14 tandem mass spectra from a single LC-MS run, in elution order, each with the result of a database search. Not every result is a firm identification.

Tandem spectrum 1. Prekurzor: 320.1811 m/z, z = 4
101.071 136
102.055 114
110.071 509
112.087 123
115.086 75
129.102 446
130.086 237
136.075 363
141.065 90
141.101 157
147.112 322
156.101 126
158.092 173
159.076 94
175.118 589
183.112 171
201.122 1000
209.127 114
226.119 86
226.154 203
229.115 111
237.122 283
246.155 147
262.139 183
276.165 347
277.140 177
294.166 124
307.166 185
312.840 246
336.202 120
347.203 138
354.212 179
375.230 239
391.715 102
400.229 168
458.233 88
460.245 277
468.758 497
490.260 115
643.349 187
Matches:
1. IDIHRPAQTAR - 99%
Identified fragments:
- y1, 175.118
- y2, 246.155
- y3, 347.203
- y6, 643.349
- y7(2+), 400.229
- y8(2+), 468.758
- y8(3+), 312.840
- b2, 229.115
- y1-NH3, 158.092
- y4-NH3, 458.233
- y7-NH3(2+), 391.715
- y8-NH3(2+), 460.245
- a2, 201.122
- HR internal, 294.166
- immonium Q, 101.071
- immonium H, 110.071
- immonium R-NH3, 112.087

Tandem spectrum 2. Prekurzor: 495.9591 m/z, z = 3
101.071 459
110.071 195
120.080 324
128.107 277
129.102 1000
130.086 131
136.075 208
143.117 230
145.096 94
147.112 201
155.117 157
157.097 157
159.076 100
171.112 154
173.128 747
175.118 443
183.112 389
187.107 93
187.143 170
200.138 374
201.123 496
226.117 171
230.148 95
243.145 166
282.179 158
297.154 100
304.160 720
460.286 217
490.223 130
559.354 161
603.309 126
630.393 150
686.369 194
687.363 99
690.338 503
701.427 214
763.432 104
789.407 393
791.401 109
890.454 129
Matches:
1. ITKEDVVAAVANKK - 90%
Identified fragments:
- y1, 147.112
- y4, 460.286
- y5, 559.354
- y6, 630.393
- y7, 701.427
- b6, 686.369
- y1-H2O, 129.102
- y1-NH3, 130.086
- a2, 187.143
Likely also present: VTVSLADER/2 at m/z 495.26, with y1 175.118, b2 201.123, y2 304.160, y4 490.223, y5 603.309, y6 690.338, y7 789.407, y8 890.454

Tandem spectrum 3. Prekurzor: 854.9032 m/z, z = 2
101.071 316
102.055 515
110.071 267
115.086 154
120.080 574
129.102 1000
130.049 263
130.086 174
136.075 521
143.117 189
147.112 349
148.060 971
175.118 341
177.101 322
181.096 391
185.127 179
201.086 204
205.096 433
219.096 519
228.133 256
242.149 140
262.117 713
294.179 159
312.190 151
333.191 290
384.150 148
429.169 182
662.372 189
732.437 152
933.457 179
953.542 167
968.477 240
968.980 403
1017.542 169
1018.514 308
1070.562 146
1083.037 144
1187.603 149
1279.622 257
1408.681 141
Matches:
1. SDVQGSC[Carbamidomethyl]EAISDSLLK - 60%
2. other - 40%
Identified fragments:
- y1, 147.112
- y6, 662.372
- y12, 1279.622
- y1-H2O, 129.102
- y1-NH3, 130.086
- immonium Q, 101.071
- immonium E, 102.055

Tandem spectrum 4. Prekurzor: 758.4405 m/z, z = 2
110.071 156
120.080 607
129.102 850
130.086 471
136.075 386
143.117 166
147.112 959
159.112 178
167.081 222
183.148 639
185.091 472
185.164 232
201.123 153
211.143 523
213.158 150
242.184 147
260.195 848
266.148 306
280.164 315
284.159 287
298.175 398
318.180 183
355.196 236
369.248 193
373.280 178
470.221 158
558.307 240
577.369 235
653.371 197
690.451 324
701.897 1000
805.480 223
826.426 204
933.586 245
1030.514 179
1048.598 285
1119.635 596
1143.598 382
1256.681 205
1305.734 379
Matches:
1. LPSVADKDIGFILK - 99%
Identified fragments:
- y1, 147.112
- y2, 260.195
- y3, 373.280
- y5, 577.369
- y6, 690.451
- y7, 805.480
- y9, 1048.598
- y10, 1119.635
- y12, 1305.734
- y12(2+), 653.371
- y13(2+), 701.897
- b2, 211.143
- b3, 298.175
- b8, 826.426
- b11, 1143.598
- b12, 1256.681
- y1-H2O, 129.102
- y1-NH3, 130.086
- y2-H2O, 242.184
- b3-H2O, 280.164
- a2, 183.148
- PS-H2O internal, 167.081
- PS internal, 185.091
- PSV-H2O internal, 266.148
- PSV internal, 284.159
- IGF internal, 318.180
- PSVA internal, 355.196
- PSVAD internal, 470.221
- immonium F, 120.080

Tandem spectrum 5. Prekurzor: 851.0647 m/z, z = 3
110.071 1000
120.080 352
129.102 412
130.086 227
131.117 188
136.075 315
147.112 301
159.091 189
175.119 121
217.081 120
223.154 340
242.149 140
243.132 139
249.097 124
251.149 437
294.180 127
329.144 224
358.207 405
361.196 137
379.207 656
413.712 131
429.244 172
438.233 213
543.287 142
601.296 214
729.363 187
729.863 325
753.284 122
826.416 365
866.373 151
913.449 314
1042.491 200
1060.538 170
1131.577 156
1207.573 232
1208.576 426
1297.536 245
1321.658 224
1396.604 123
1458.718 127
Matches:
1. DENAWHISTEGGVLESPWNAPNK - 99%
Identified fragments:
- y1, 147.112
- y3, 358.207
- y4, 429.244
- y5, 543.287
- y6, 729.363
- y7, 826.416
- y7(2+), 413.712
- y8, 913.449
- y9, 1042.491
- b6, 753.284
- b7, 866.373
- b12, 1297.536
- b13, 1396.604
- y1-H2O, 129.102
- y1-NH3, 130.086
- a2, 217.081
- HI-CO internal, 223.154
- LE internal, 243.132
- HI internal, 251.149
- immonium H, 110.071
- immonium W, 159.091
Likely also present: IQHLGYSWLYGSFK/2 at m/z 849.93, with b2 242.149, y2 294.180, b3 379.207, y4 438.233, y5 601.296, y10 1207.573

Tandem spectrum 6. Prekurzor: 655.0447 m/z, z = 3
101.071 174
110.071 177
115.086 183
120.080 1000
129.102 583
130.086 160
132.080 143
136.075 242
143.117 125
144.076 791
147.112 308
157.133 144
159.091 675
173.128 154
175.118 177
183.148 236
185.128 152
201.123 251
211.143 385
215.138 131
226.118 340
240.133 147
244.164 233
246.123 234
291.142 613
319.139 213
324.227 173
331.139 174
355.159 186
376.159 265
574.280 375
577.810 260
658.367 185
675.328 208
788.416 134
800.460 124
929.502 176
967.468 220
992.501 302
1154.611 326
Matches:
1. LSLATPLLPQEVQQQGLK - 90%
Identified fragments:
- y1, 147.112
- y7, 800.460
- y8, 929.502
- y10, 1154.611
- y10(2+), 577.810
- b2, 201.123
- y1-H2O, 129.102
- y1-NH3, 130.086
- a2, 173.128
- immonium Q, 101.071

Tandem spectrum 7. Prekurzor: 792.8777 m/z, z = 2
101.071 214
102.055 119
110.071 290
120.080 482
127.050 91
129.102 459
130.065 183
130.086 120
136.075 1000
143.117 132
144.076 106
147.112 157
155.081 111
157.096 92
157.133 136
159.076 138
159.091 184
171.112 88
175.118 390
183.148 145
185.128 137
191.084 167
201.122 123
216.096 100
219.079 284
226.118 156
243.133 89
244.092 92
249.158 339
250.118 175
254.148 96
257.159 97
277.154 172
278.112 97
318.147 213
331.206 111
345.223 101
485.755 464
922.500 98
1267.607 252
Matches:
1. M[Oxidation]AVSEESALTDIFR - 90%
Identified fragments:
- y1, 175.118
- y8, 922.500
- y11, 1267.607
- b2, 219.079
- b3, 318.147
- b2-CH4SO, 155.081
- b3-CH4SO, 254.148
- a2, 191.084
- immonium E, 102.055
- immonium F, 120.080

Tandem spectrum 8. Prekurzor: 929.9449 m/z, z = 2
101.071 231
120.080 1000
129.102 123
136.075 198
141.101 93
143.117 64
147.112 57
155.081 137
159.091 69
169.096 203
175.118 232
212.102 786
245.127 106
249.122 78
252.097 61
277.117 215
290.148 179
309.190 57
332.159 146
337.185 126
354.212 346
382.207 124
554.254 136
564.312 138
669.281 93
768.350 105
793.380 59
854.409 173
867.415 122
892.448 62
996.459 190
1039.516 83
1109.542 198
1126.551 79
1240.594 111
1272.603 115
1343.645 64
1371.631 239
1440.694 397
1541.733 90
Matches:
1. AAFEPAYLEVVDESYR - 99%
Identified fragments:
- y1, 175.118
- y4, 554.254
- y5, 669.281
- y6, 768.350
- y7, 867.415
- y8, 996.459
- y9, 1109.542
- y10, 1272.603
- y11, 1343.645
- y12, 1440.694
- b3, 290.148
- PA-CO internal, 141.101
- PA internal, 169.096
- FE-CO internal, 249.122
- FE internal, 277.117
- PAY internal, 332.159
- immonium F, 120.080
- immonium Y, 136.075

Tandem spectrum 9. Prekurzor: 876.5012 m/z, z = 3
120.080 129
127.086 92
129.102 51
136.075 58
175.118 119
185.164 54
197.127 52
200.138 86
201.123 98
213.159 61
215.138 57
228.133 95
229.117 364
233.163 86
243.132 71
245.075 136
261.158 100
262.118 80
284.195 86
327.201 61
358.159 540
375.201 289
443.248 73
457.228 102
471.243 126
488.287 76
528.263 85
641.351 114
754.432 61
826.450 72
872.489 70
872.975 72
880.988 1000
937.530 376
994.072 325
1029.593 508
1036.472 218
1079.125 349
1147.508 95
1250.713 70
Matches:
1. LDEIVALLPGAERPTILPLAGAQNR - 90%
Identified fragments:
- y1, 175.118
- y8, 826.450
- y12, 1250.713
- y17(2+), 880.988
- y18(2+), 937.530
- y19(2+), 994.072
- y20(2+), 1029.593
- y21(2+), 1079.125
- b2, 229.117
- b3, 358.159
- b4, 471.243
- b6, 641.351
- b7, 754.432
- a2, 201.123
- a4, 443.248
- IV-CO internal, 185.164
- TI-H2O internal, 197.127
- IV internal, 213.159
- TI internal, 215.138
- EI internal, 243.132
- DE internal, 245.075
- IVA internal, 284.195
- DEIV internal, 457.228

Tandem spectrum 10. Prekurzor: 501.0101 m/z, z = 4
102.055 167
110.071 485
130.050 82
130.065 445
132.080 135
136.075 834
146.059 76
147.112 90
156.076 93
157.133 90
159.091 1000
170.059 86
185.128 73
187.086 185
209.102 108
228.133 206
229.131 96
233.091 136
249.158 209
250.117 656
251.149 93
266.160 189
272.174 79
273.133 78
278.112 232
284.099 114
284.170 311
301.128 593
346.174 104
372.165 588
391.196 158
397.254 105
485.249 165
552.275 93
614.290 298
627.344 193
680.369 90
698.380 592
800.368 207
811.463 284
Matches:
1. YHAIEWLNYIATELHK - 99%
Identified fragments:
- y1, 147.112
- y2, 284.170
- y3, 397.254
- y5, 627.344
- y6, 698.380
- y7, 811.463
- b2, 301.128
- b3, 372.165
- b4, 485.249
- b5, 614.290
- b6, 800.368
- y2-H2O, 266.160
- y6-H2O, 680.369
- a2, 273.133
- AI-CO internal, 157.133
- AI internal, 185.128
- HA internal, 209.102
- LN internal, 228.133
- NY-CO internal, 250.117
- LH internal, 251.149
- NY internal, 278.112
- LNY internal, 391.196
- immonium E, 102.055
- immonium H, 110.071
- immonium Y, 136.075
- immonium W, 159.091

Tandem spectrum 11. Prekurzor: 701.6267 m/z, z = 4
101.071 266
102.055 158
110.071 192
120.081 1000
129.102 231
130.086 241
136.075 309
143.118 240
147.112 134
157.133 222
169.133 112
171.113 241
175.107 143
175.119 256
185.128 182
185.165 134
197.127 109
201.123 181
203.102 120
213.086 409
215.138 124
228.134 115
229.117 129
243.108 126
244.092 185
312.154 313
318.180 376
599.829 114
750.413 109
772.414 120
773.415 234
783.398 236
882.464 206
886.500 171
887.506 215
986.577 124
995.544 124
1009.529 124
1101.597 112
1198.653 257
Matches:
1. LGTPVTINQVLDQETAQLVAEELGHK - 60%
2. other - 40%
Identified fragments:
- y1, 147.112
- y7, 783.398
- y8, 882.464
- y9, 995.544
- b2, 171.113
- y1-H2O, 129.102
- y1-NH3, 130.086
- a2, 143.118
- immonium Q, 101.071
- immonium E, 102.055
- immonium H, 110.071

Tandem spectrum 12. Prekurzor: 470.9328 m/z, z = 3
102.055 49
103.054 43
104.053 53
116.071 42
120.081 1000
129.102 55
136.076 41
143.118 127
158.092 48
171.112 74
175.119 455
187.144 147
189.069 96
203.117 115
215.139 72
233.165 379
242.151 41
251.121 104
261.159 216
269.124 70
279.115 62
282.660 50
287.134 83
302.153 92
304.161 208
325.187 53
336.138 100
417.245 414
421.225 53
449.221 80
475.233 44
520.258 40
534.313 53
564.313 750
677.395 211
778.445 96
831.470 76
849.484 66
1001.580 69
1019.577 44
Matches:
1. IFMGLATLFLER - 99%
Identified fragments:
- y1, 175.119
- y2, 304.161
- y3, 417.245
- y4, 564.313
- y4(2+), 282.660
- y5, 677.395
- y6, 778.445
- y7, 849.484
- b2, 261.159
- b4, 449.221
- y1-NH3, 158.092
- y2-NH3, 287.134
- y7-H2O, 831.470
- y9-H2O, 1001.580
- a2, 233.165
- a4, 421.225
- GL-CO internal, 143.118
- GL internal, 171.112
- TL-CO internal, 187.144
- MG internal, 189.069
- TL internal, 215.139
- GLA internal, 242.151
- FM-CO internal, 251.121
- FM internal, 279.115
- MGL internal, 302.153
- FMG internal, 336.138
- immonium E, 102.055
- immonium M, 104.053
- immonium F, 120.081

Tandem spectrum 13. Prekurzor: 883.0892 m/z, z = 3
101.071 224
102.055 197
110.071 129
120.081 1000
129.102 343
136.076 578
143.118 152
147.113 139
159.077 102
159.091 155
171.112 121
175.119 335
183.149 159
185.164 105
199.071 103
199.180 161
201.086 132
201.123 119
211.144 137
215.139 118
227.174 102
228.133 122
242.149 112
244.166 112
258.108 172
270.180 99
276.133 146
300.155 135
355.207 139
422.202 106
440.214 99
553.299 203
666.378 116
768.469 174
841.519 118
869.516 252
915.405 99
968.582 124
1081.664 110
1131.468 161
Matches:
1. ASIYNAM[Oxidation]PLAGVQALTDFMADFER - 60%
2. other - 40%
Identified fragments:
- y1, 175.119
- y7, 915.405
- y9, 1131.468
- b2, 159.077
- a3, 244.166
- AGV internal, 228.133
- LAG internal, 242.149
- immonium Q, 101.071
- immonium E, 102.055
- immonium F, 120.081
- immonium Y, 136.076

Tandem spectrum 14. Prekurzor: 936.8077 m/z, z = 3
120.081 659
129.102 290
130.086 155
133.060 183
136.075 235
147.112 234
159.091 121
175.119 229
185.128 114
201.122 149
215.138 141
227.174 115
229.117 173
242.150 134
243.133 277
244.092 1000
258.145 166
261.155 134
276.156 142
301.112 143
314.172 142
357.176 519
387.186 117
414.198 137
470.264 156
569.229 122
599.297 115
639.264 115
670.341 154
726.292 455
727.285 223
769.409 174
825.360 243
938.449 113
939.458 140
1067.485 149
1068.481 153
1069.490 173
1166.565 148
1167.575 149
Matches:
1. FPDPAANPYLC[Carbamidomethyl]FAALLM[Oxidation]AGLDGIINK - 50%
2. LEAFNSRYEDLSHLAESKQISLEK via the M+1 peak - 20%
3. other - 30%
Another sequence also explains some of the peaks.
Identified fragments, assuming the first:
- y1, 147.112
- y2, 261.155
- y1-H2O, 129.102
- y1-NH3, 130.086
- b10-NH3, 1069.490
- immonium F, 120.081
- immonium Y, 136.075

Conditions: Proteolysis was carried out with trypsin. Spectra from Q Exactive HF, fragmentation method HCD.